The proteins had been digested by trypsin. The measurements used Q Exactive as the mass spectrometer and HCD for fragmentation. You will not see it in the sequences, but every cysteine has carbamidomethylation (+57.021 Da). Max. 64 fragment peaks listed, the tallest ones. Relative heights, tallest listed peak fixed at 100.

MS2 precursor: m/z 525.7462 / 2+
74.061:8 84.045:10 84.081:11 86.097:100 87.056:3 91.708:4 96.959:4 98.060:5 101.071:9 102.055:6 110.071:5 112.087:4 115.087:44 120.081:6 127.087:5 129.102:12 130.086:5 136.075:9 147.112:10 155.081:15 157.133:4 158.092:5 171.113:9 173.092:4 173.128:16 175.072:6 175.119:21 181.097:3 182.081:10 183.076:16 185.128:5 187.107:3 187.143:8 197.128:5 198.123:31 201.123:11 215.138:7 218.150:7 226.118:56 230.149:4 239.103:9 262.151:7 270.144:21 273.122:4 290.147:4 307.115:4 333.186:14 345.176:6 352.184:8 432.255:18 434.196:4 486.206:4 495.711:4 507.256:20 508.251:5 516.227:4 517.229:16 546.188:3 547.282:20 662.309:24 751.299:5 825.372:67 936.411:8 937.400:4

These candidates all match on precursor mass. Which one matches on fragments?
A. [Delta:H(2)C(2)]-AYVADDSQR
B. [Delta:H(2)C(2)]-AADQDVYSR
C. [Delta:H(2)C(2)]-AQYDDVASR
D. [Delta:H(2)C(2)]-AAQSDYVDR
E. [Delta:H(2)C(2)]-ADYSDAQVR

Answer: C
The matched b and y ions number 2 for A, 3 for B, 9 for C, 3 for D and 2 for E.

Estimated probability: 85%
Marked peaks:
y7	825.37
b2	226.12
a2	198.12
y6	662.31
y1	175.12
y5	547.28
y4	432.26
prec-NH3²⁺	517.23
y3	333.19
Imm-Q-NH3	84.05
Imm-Y	136.08
Imm-Q	101.07
y8-NH3	936.41
y2	262.15
y1-NH3	158.09
b1	98.06
Imm-R-NH3	112.09